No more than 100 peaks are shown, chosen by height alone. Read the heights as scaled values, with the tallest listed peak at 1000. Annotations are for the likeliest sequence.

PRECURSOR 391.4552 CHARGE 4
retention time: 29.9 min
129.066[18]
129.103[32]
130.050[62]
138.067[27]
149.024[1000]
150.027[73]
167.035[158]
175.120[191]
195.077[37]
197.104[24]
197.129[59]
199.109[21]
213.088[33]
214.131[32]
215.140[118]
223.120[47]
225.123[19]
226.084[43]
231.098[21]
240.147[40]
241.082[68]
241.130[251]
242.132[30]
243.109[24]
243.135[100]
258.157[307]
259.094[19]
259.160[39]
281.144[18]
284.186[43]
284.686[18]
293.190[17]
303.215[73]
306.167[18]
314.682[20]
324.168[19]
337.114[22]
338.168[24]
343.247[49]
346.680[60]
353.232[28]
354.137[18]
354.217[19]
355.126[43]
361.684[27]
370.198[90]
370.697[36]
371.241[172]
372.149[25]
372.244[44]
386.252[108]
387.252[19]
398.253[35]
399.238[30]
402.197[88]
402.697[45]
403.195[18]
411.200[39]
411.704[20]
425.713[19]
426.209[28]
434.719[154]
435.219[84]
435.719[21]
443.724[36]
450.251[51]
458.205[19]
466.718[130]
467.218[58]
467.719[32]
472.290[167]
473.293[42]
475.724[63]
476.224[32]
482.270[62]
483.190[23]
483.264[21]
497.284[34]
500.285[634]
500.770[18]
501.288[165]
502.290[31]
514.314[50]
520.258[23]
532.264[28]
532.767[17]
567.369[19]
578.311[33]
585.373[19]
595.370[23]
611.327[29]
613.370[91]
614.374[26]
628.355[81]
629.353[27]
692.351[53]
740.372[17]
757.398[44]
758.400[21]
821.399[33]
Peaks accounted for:
175.12: y1+ +R
303.22: y2+ +K
450.25: y3+ +M[+15.9949]
578.31: y4+ +Q
692.35: y5+ +N
346.68: y5++
821.40: y6+ +E
411.20: y6++
475.72: y7++ +E
532.26: y8++ +L
258.16: b2+ +TR
371.24: b3+ +L
500.29: b4+ +E
613.37: b5+ +L
386.25: y3-CH4SO+
514.31: y4-CH4SO+
281.14: y4-NH3++
628.36: y5-CH4SO+
314.68: y5-CH4SO++
338.17: y5-NH3++
757.40: y6-CH4SO+
402.20: y6-H2O++
443.72: y7-CH4SO++
466.72: y7-H2O++
240.15: b2-H2O+
241.13: b2-NH3+
353.23: b3-H2O+
354.22: b3-NH3+
482.27: b4-H2O+
343.25: a3+
472.29: a4+
585.37: a5+
215.14: int. LE-CO
225.12: int. LE-H2O
231.10: int. EE-CO
241.08: int. EE-H2O
243.11: int. NQ
243.14: int. LE
259.09: int. EE
399.24: int. RLE
242.13: b2-NH3+ 13C
259.16: b2+ 13C
372.24: b3+ 13C
387.25: y3-CH4SO+ 13C
402.70: y6-H2O++ 13C
403.20: y6-H2O++ 13C2
411.70: y6++ 13C
467.22: y7-H2O++ 13C
467.72: y7-H2O++ 13C2
473.29: a4+ 13C
476.22: y7++ 13C
501.29: b4+ 13C
502.29: b4+ 13C2
532.77: y8++ 13C
614.37: b5+ 13C
629.35: y5-CH4SO+ 13C
758.40: y6-CH4SO+ 13C
Leading candidate: TRLELEENQM[+15.9949]KR - high
Calculated mass: 1561.7882 Da
Error: +2.2 ppm
Bond coverage: 10 of 11
Source protein: ATP-binding cassette sub-family F member 2 (ABCF2, Q9UG63)
Residues: 316-327
Taxon: Homo sapiens
Observed mass: 1561.792 Da

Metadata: The sample originates from Homo sapiens. Peptides were produced with trypsin as the protease. Fragmentation by HCD.